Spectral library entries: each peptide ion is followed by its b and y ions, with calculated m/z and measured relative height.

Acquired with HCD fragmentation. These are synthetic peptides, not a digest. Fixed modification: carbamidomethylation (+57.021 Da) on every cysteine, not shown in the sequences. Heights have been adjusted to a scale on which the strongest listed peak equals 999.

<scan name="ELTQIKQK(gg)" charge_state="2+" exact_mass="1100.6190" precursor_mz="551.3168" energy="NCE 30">
<peak_list>
  <p mz="243.134" intensity="450" label="b2+"/>
  <p mz="261.156" intensity="310" label="y1+"/>
  <p mz="344.182" intensity="80" label="b3+"/>
  <p mz="379.730" intensity="100" label="y5++"/>
  <p mz="389.214" intensity="160" label="y2+"/>
  <p mz="421.243" intensity="70" label="b7++"/>
  <p mz="430.253" intensity="360" label="y6++"/>
  <p mz="472.240" intensity="110" label="b4+"/>
  <p mz="517.309" intensity="999" label="y3+"/>
  <p mz="585.324" intensity="60" label="b5+"/>
  <p mz="630.393" intensity="839" label="y4+"/>
  <p mz="758.452" intensity="330" label="y5+"/>
  <p mz="841.478" intensity="240" label="b7+"/>
  <p mz="859.500" intensity="929" label="y6+"/>
</peak_list>
</scan>

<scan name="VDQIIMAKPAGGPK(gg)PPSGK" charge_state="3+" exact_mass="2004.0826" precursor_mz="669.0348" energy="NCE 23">
<peak_list>
  <p mz="147.113" intensity="20" label="y1+"/>
  <p mz="204.134" intensity="10" label="y2+"/>
  <p mz="215.103" intensity="50" label="b2+"/>
  <p mz="343.161" intensity="330" label="b3+"/>
  <p mz="412.735" intensity="50" label="y7++"/>
  <p mz="441.246" intensity="30" label="y8++"/>
  <p mz="456.245" intensity="180" label="b4+"/>
  <p mz="469.756" intensity="20" label="y9++"/>
  <p mz="485.272" intensity="90" label="y5+"/>
  <p mz="553.801" intensity="90" label="y11++"/>
  <p mz="569.329" intensity="90" label="b5+"/>
  <p mz="617.849" intensity="100" label="y12++"/>
  <p mz="653.367" intensity="220" label="y13++"/>
  <p mz="700.370" intensity="30" label="b6+"/>
  <p mz="718.888" intensity="569" label="y14++"/>
  <p mz="760.916" intensity="10" label="b14++"/>
  <p mz="771.407" intensity="30" label="b7+"/>
  <p mz="775.430" intensity="999" label="y15++"/>
  <p mz="824.462" intensity="20" label="y7+"/>
  <p mz="831.972" intensity="320" label="y16++"/>
  <p mz="896.001" intensity="70" label="y17++"/>
  <p mz="953.514" intensity="80" label="y18++"/>
  <p mz="1106.595" intensity="70" label="y11+"/>
</peak_list>
</scan>

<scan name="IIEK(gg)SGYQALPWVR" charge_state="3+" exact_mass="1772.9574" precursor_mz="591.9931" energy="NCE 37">
<peak_list>
  <p mz="175.119" intensity="140" label="y1+"/>
  <p mz="227.175" intensity="130" label="b2+"/>
  <p mz="274.187" intensity="50" label="y2+"/>
  <p mz="279.163" intensity="110" label="y4++"/>
  <p mz="460.267" intensity="100" label="y3+"/>
  <p mz="557.319" intensity="999" label="y4+"/>
  <p mz="670.404" intensity="150" label="y5+"/>
  <p mz="685.388" intensity="10" label="b5+"/>
  <p mz="741.441" intensity="250" label="y6+"/>
  <p mz="869.499" intensity="100" label="y7+"/>
  <p mz="1032.562" intensity="30" label="y8+"/>
  <p mz="1089.584" intensity="80" label="y9+"/>
  <p mz="1104.568" intensity="30" label="b9+"/>
  <p mz="1176.616" intensity="150" label="y10+"/>
</peak_list>
</scan>

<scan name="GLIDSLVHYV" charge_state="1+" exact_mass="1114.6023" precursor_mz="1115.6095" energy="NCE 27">
<peak_list>
  <p mz="418.208" intensity="999" label="y3+"/>
  <p mz="517.277" intensity="250" label="y4+"/>
  <p mz="599.340" intensity="150" label="b6+"/>
  <p mz="630.361" intensity="70" label="y5+"/>
  <p mz="698.408" intensity="220" label="b7+"/>
  <p mz="717.393" intensity="170" label="y6+"/>
  <p mz="835.467" intensity="799" label="b8+"/>
  <p mz="998.531" intensity="999" label="b9+"/>
</peak_list>
</scan>